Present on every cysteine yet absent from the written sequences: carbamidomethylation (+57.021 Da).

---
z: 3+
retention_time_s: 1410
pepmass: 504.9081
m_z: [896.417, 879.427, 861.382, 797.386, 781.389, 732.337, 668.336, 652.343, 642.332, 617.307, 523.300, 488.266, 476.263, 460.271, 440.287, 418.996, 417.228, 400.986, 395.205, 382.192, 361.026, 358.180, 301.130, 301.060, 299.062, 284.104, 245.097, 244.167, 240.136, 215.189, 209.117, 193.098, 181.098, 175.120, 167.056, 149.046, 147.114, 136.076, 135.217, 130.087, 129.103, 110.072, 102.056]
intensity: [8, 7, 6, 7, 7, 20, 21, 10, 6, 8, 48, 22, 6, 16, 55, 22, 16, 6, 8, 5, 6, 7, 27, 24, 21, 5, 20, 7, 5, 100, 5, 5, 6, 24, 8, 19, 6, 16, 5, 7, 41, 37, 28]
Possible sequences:
* RLM(ox)AEDEEGYRK: 99%
Calculated mass: 1511.7038 Da
Mass error: -0.9 ppm
Share of listed intensity explained: 41%
Bonds covered: 7 of 11
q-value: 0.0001
Residues the ladder does not order: R1-M3, G9-R11
Explained peaks:
102.056,immonium E
129.103,y1-18
130.087,y1-17
136.076,immonium Y
147.114,y1
209.117,b3^2
382.192,y6-18^2
417.228,b3
460.271,a4
488.266,b4
523.300,y4
617.307,b5
652.343,y5
668.336,b6-64
732.337,b6
781.389,y6
797.386,b7-64
861.382,b7
896.417,y7

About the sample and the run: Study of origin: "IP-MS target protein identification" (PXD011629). Experimental condition: material: SDS-PAGE gel band of immunoprecipitate; treatment: immunoprecipitation with monoclonal antibody; extract: antibody pull-down, in-gel digest. Proteins were subjected to digestion with trypsin. Peptides were fragmented with HCD.